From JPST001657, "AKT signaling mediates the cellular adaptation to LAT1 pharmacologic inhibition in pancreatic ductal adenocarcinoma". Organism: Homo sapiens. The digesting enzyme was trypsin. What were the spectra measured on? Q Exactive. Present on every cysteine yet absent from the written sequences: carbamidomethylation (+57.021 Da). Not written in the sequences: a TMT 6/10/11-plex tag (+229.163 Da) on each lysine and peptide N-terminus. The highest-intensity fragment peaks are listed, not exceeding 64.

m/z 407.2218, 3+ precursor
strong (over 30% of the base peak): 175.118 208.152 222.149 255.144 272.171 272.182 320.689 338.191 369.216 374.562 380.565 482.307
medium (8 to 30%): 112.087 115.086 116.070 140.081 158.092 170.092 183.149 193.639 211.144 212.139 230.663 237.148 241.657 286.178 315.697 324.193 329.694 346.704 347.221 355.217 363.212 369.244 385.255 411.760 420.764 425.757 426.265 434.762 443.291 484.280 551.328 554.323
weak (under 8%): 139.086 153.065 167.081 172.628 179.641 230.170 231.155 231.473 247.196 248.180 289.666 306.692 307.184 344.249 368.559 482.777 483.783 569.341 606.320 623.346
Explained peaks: y1+ 175.118, y2+ 272.171, y3+ 385.255, y4+ 482.307, y4++ 241.657, b1++ 193.639, b2+ 443.291, b2++ 222.149, b3++ 286.178, y1-NH3+ 158.092, y2-NH3+ 255.144, y5-H3PO4+ 551.328, b2-NH3+ 426.265, b3-NH3+ 554.323, b4-H3PO4++ 320.689, b5-H3PO4++ 369.216, b6-H3PO4++ 425.757, p-H3PO4+++ 374.562, internal-PL-CO 183.149, internal-PL 211.144, imm R-NH3 112.087, tag ion 230.170
Leading candidate: RGQS(ph)PLPR
Conf.: moderate, 80%
Alternative assignments: GRAGS(ph)PLPR - very low, 20%
Precursor neutral mass: 1218.644 Da